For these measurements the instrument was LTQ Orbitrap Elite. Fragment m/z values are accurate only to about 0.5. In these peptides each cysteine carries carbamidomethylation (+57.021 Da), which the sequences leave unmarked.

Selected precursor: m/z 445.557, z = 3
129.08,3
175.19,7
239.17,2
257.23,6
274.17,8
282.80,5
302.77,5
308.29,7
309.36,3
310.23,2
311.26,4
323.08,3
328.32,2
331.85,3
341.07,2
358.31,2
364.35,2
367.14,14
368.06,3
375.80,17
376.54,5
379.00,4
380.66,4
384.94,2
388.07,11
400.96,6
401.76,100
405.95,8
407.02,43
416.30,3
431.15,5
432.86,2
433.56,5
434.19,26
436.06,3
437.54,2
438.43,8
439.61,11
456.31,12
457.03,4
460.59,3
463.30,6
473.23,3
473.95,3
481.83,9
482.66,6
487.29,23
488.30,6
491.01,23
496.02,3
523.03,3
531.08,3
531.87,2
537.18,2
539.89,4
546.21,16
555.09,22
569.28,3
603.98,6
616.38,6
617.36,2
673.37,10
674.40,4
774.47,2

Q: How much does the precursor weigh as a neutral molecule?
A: Computed: 1333.649 Da. Method: (m/z − 1.00728) × 3.

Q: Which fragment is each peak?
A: 175.19 -> y1 +R, 274.17 -> y2 +V, 416.30 -> y4 +AA, 487.29 -> y5 +A, 616.38 -> y6 +E, 673.37 -> y7 +G, 774.47 -> y8 +T, 388.07 -> y8++, 456.31 -> y9++ +H, 539.89 -> y10++ +S[+79.9663], 257.23 -> b2 +KK, 491.01 -> y10-H3PO4++, 555.09 -> y11-H3PO4++, 239.17 -> b2-H2O, 463.30 -> b4-H3PO4, 311.26 -> b6-H3PO4++, 375.80 -> b7-H3PO4++, 439.61 -> precursor-H2O+++, 488.30 -> y5 M+1, 617.36 -> y6 M+1, 674.40 -> y7 M+1

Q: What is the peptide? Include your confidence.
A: KKS[+79.9663]HTGEAAAVR - 95%

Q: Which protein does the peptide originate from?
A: Bcl-2-like protein 13 (Bcl2l13, P59017), residues 385 to 396.